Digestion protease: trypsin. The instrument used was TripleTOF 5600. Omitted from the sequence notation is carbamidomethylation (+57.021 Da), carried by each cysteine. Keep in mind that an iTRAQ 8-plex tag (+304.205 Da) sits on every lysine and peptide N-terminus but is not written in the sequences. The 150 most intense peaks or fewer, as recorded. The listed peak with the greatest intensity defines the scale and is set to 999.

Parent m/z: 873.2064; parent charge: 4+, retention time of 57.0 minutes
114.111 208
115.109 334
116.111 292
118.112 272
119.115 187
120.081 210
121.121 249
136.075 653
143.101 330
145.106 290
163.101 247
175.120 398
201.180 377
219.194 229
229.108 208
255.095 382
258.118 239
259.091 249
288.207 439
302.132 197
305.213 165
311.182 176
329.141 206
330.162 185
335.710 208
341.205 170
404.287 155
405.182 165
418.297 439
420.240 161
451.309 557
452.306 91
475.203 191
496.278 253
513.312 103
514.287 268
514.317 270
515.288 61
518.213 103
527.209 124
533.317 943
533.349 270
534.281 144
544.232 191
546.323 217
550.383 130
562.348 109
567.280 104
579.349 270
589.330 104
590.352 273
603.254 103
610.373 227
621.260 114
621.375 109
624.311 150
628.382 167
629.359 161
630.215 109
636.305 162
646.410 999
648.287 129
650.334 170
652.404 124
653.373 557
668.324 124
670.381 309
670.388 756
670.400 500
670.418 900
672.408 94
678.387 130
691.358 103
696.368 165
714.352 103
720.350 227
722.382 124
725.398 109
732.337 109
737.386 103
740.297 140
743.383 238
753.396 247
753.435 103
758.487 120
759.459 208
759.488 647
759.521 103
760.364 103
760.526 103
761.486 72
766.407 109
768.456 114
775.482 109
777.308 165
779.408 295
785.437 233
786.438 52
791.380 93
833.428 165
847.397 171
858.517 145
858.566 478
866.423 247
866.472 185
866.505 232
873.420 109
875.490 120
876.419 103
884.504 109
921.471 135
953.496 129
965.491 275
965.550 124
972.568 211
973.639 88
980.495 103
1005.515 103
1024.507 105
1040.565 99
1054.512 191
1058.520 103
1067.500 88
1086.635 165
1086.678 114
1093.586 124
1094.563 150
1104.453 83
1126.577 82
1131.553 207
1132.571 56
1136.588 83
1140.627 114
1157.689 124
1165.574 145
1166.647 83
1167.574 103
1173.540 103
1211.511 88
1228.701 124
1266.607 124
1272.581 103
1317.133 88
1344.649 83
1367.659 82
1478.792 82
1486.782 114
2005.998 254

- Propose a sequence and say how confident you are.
  IDILVNNAAEQYENITIEEIDDPRLER (confidence 99%)

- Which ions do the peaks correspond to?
  b3 (646.410); b2 (533.317); Imm-Y (136.075); b4 (759.488); y5-NH3 (653.373); y5 (670.400); b5 (858.566); b1 (418.297); y1 (175.120); reporter (115.109); reporter (116.111); reporter (118.112); reporter (121.121); y12²⁺ (743.383); y6 (785.437); reporter (114.111); y5²⁺ (335.710); y18²⁺ (1131.553); reporter (119.115); whole tag (305.213); b7 (1086.635); y10²⁺ (636.305); y15²⁺ (921.471); b9 (1228.701); b8 (1157.689); y17-NH3²⁺ (1058.520); y11-NH3 (1367.659); y6 13C (786.438)

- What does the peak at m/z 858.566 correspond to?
  The signal at m/z 858.566 corresponds to b5, namely the first 5 residues (IDILV), charge 1+.

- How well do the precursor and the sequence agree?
  The calculated value is m/z 873.2058, and the resulting error is +0.7 ppm.